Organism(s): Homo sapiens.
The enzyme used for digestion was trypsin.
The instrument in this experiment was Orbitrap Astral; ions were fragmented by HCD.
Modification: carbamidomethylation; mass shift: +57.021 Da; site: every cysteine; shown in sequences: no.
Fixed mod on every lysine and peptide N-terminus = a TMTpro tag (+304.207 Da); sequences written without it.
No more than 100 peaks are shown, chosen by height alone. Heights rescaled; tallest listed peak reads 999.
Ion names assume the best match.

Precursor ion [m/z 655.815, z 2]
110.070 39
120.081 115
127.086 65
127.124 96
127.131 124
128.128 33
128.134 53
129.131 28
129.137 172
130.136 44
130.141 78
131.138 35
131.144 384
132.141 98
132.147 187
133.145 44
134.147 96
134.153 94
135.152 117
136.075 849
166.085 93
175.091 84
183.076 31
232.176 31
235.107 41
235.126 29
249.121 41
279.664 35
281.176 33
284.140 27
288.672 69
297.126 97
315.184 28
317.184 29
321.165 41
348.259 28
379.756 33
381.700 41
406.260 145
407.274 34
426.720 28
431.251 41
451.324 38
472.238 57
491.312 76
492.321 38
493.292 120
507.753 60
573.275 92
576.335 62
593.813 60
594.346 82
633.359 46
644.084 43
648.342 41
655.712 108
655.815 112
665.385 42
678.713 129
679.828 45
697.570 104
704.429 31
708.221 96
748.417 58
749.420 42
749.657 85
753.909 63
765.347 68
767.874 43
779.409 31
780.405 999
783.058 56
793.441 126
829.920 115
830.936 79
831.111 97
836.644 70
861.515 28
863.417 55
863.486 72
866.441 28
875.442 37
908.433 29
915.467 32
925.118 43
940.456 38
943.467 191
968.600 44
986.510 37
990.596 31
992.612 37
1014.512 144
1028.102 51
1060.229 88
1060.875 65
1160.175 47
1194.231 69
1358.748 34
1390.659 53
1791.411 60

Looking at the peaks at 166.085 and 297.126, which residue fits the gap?
The gap amounts to 131.041; the matching residue is methionine (M) at residue mass 131.040.

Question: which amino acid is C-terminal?
Phenylalanine (F).

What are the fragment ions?
166.085  y1 +F
297.126  y2 +M
406.260  b1 +T
493.292  b2 +S
594.346  b3 +T
665.385  b4 +A
780.405  b5 +D
943.467  b6 +Y
1014.512  b7 +A
576.335  b3-H2O
915.467  a6
986.510  a7
655.815  p(2+)
235.107  internal YA
120.081  imm(F)
136.075  imm(Y)
127.124  reporter ion
127.131  reporter ion
128.128  reporter ion
128.134  reporter ion
129.131  reporter ion
129.137  reporter ion
130.136  reporter ion
130.141  reporter ion
131.138  reporter ion
131.144  reporter ion
132.141  reporter ion
132.147  reporter ion
133.145  reporter ion
134.147  reporter ion
134.153  reporter ion
135.152  reporter ion

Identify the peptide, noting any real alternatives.
TSTADYAMF 99%

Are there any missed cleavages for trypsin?
No missed cleavages.

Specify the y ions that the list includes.
y1 and y2.